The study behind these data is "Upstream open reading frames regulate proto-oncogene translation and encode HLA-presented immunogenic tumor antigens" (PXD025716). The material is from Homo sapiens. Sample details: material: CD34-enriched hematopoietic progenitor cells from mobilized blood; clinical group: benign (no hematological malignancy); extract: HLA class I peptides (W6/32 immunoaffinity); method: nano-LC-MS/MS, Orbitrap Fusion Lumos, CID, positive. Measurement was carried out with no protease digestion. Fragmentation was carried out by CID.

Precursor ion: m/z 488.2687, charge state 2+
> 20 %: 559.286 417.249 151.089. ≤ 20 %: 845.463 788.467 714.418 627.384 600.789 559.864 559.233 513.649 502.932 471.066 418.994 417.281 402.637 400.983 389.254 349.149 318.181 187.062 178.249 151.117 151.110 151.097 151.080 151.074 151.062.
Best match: VAFVPISGW
Match confidence: confident
Modifications: none; Elemental formula: C49H70N10O11; Monoisotopic mass: 974.5226 Da; Bond coverage: 4 of 8; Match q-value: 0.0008; Neutral mass: 974.523 Da; Residues the ladder does not order: V1-F3, P5-I6, G8-W9
Ion assignments: b3 (318.181); y3 (349.149); a4 (389.254); b4 (417.249); y5 (559.286); b6 (627.384); b7 (714.418)